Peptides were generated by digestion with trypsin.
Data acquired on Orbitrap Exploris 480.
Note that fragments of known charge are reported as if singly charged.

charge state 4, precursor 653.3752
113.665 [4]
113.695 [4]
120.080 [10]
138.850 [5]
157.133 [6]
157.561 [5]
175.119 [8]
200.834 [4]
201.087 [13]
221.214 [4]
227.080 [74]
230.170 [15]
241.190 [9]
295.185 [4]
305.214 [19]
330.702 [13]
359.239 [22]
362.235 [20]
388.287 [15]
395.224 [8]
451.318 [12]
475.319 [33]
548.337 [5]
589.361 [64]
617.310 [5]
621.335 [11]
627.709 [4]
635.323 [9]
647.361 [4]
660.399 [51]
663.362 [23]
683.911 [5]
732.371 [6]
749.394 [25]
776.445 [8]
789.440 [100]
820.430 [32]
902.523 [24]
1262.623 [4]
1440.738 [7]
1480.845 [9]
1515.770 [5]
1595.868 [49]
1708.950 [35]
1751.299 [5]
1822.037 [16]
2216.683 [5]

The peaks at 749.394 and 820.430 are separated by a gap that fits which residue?
The difference is 71.036, which corresponds to alanine (A), residue mass 71.037.

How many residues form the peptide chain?
Length: 18 residues.

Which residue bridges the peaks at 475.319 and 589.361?
A gap of 114.042 fits asparagine (N), residue mass 114.043.

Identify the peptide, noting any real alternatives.
[TMTpro]-GINAELLDDK[TMTpro]LAQFDLAR 0.99

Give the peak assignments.
120.08 -> F immonium | 175.12 -> y_1 | 201.09 -> internal AE | 305.21 -> intact tag | 359.24 -> y_3 | 362.24 -> b_1 | 475.32 -> b_2 | 548.34 -> internal DK[TMTpro] | 589.36 -> b_3 | 621.34 -> y_5 | 660.40 -> b_4 | 663.36 -> internal DDK[TMTpro] | 732.37 -> y_6-NH3 | 749.39 -> y_6 | 776.45 -> internal LDDK[TMTpro] | 789.44 -> b_5 | 820.43 -> y_7 | 902.52 -> b_6 | 1480.85 -> y_10 | 1595.87 -> y_11 | 1708.95 -> y_12 | 1822.04 -> y_13

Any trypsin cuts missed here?
1 found, after K10.

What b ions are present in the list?
b1, b2, b3, b4, b5 and b6.

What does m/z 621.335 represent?
That's y_5 at m/z 621.335, in other words the last 5 residues (FDLAR), charge 1+.

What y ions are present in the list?
y1, y3, y5, y6, y7, y10, y11, y12 and y13.